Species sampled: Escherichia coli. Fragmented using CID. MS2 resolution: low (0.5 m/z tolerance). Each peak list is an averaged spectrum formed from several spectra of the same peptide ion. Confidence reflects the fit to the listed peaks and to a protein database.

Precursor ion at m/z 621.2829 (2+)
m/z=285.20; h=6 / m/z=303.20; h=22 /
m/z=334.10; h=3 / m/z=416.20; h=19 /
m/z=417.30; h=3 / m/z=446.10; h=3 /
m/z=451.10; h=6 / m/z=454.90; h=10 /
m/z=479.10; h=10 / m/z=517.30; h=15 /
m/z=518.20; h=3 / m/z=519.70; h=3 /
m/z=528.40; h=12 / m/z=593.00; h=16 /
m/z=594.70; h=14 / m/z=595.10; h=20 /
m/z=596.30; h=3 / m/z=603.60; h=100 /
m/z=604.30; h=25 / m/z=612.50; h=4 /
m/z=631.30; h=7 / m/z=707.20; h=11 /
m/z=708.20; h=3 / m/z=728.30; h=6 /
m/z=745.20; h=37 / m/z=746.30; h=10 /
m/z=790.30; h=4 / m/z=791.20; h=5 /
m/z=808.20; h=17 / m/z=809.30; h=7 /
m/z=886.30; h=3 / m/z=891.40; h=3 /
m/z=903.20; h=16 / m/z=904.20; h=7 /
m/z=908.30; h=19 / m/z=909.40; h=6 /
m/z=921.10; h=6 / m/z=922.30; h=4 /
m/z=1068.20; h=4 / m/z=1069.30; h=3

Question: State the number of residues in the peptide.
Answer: Peptide length = 10 residues.

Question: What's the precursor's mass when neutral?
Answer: The calculation (m/z − 1.00728) × 2 returns 1240.551 Da.

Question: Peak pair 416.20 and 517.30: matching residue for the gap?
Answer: Between the peaks lies a gap of 101.10, matching threonine (T), for which the residue mass is 101.05.

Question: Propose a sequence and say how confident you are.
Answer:
#1 EGFYNNTIFH 99%

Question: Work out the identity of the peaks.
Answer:
| m/z | ion |
|---|---|
| 745.20 | y6 |
| 303.20 | y2 |
| 416.20 | y3 |
| 908.30 | y7 |
| 808.20 | b7-H2O |
| 517.30 | y4 |
| 528.40 | y8++ |
| 707.20 | b6-H2O |
| 479.10 | b4-H2O |
| 454.90 | y7++ |
| 746.30 | y6 isotope |
| 631.30 | y5 |
| 728.30 | y6-NH3 |
| 909.40 | y7 isotope |
| 285.20 | y2-H2O |
| 518.20 | y4 isotope |
| 891.40 | y7-NH3 |
| 417.30 | y3 isotope |
| 334.10 | b3 |

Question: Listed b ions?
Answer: b3.

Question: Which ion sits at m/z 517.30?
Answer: The m/z 517.30 peak is y4, meaning the last 4 residues (TIFH), charge 1+.